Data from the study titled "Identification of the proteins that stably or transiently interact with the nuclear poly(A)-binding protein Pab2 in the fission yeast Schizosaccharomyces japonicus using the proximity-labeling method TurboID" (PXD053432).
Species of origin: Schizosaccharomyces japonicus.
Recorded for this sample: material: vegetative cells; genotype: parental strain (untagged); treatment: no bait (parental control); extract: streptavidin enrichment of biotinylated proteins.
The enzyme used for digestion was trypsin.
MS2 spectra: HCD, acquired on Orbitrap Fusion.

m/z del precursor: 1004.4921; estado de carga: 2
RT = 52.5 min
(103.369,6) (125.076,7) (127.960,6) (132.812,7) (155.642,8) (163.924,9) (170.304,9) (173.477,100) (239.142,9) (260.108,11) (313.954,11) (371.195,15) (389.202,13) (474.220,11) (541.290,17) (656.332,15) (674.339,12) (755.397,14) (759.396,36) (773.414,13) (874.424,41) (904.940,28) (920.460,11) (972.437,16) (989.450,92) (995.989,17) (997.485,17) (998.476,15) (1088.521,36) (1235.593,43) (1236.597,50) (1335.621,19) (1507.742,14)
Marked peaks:
541.290  y5
759.396  y7 +AF
874.424  y8 +D
989.450  y9 +N[+0.9840]
1088.521  y10 +V
1235.593  y11 +F
389.202  b4
674.339  b7 +LGD
773.414  b8 +V
972.437  y9-NH3
371.195  b4-H2O
656.332  b7-H2O
755.397  b8-H2O
995.989  precursor-NH3++
1236.597  y11 M+1
Matches:
1. SLTSLGDVFVN[+0.9840]DAFGTAHR, 90%
Bonds covered: 8 of 18
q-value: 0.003
Protein's organism: Schizosaccharomyces japonicus